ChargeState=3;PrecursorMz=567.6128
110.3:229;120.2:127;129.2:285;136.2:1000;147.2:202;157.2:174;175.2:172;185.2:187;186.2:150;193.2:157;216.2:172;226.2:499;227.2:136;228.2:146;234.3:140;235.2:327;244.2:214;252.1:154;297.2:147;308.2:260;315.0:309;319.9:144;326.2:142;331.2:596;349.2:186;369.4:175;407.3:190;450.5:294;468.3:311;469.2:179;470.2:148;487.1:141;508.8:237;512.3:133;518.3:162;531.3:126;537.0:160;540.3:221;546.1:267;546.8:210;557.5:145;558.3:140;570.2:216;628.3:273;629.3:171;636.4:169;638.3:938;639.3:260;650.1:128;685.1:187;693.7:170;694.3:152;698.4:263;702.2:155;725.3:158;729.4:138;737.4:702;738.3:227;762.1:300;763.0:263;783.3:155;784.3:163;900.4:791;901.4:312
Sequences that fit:
- ENAN[+0.9840]GTNVYVGIHPSK (confidence 95%)
Chemical formula: C73H113N21O26
Calculated mass: 1699.8166 Da
Error: +0.0 ppm
Intensity explained: 45%
Bonds covered: 12 of 15
Protein: GEO07453p1 (RpL26, Q9VVU2)
Protein positions: 88-103
Species: Drosophila melanogaster
Measured neutral mass: 1699.817 Da
Assignments:
147.2 y1
331.2 y3
468.3 y4
638.3 y6
319.9 y6^2
737.4 y7
369.4 y7^2
900.4 y8
557.5 y10^2
636.4 y12^2
729.4 y14^2
244.2 b2
315.0 b3
487.1 b5
702.2 b7
570.2 b6-H2O
136.2 immonium Y
639.3 y6 M+1
738.3 y7 M+1
901.4 y8 M+1

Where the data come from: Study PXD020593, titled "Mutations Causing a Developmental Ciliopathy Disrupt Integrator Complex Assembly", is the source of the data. Species listed for the study: Drosophila melanogaster and Homo sapiens. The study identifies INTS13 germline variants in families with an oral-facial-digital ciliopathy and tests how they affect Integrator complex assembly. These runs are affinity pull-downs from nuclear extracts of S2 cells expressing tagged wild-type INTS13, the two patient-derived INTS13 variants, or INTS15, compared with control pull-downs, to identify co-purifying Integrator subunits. Recorded for this sample: strain: S2. Proteins were digested with trypsin. The instrument in this experiment was Orbitrap Fusion. Expect fragment mass errors of up to 0.5 m/z.